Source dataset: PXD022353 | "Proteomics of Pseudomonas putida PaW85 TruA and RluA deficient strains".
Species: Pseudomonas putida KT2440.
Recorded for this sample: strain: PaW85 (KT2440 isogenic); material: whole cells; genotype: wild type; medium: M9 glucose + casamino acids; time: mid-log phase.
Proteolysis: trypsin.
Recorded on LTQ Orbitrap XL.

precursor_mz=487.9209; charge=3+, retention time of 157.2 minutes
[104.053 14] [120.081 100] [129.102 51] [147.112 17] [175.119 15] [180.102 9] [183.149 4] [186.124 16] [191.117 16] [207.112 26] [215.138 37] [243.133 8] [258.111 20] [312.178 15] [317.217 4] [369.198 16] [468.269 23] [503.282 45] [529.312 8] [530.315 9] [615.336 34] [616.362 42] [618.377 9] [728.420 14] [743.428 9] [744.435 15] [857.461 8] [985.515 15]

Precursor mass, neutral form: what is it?
The m/z less the proton mass (1.00728), all multiplied by 3, is 1460.741 Da.

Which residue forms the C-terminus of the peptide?
Arginine, R.

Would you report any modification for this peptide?
No modifications to list.

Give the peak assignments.
120.081 is imm. F, 175.119 is y1, 215.138 is a2, 243.133 is b2, 258.111 is int GAE, 312.178 is y2, 369.198 is y3, 468.269 is y4, 615.336 is y5, 728.420 is y6, 857.461 is y7, 985.515 is y9

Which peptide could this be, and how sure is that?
{"LESFGAEIFVGHR": "confident, 99%"}

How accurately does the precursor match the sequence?
The calculated value is m/z 487.9210, and the resulting error is -0.2 ppm.

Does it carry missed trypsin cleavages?
Zero missed sites.